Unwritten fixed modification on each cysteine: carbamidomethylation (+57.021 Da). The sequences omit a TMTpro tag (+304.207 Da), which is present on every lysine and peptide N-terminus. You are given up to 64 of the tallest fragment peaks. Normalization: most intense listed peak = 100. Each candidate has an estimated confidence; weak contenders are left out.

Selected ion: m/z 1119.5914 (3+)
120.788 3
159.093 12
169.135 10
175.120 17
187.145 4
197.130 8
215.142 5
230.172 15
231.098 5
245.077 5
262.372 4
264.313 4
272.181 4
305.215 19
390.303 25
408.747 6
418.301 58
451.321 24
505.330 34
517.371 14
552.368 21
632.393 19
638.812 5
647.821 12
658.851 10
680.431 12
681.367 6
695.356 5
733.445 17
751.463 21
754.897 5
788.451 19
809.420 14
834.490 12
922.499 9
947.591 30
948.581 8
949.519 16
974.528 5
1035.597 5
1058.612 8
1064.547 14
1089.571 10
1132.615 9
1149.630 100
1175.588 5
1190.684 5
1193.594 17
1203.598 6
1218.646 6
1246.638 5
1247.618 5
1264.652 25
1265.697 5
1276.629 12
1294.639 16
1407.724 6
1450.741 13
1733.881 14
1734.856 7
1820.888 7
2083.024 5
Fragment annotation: 451.32 y1 +K | 552.37 y2 +T | 680.43 y3 +Q | 751.46 y4 +A | 947.59 y6 +PV | 1190.68 y8 +DQ | 418.30 b1 +I | 517.37 b2 +V | 632.39 b3 +D | 733.45 b4 +T | 834.49 b5 +T | 949.52 b6 +D | 1064.55 b7 +D | 1193.59 b8 +E | 1294.64 b9 +T | 1407.72 b10 +L | 1058.61 y7-NH3 | 1175.59 b8-H2O | 1276.63 b9-H2O | 390.30 a1 | 169.14 int(PV-CO) | 187.15 int(TL-CO) | 197.13 int(PV) | 215.14 int(TL) | 231.10 int(ET) | 245.08 int(DE) | 159.09 imm W | 305.22 cleaved tag
Match: IVDTTDDETLTEEWTLDQPVAQTK, probability 0.90
Error: +10.6 ppm; Intensity explained: 51%; Cleavages seen: 16 of 23; Protein match: Bridge-like lipid transfer protein family member 1 (Bltp1, A2AAE1); Protein positions: 1591-1614; Taxon: Mus musculus; Observed mass: 3355.752 Da; Residues whose order the peaks leave open: T11-L16, D17-Q18, P19-V20

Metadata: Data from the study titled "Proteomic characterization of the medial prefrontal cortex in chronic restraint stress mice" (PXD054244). Material from Mus musculus was analysed. The proteins were cleaved with trypsin. The data come from Orbitrap Fusion Lumos.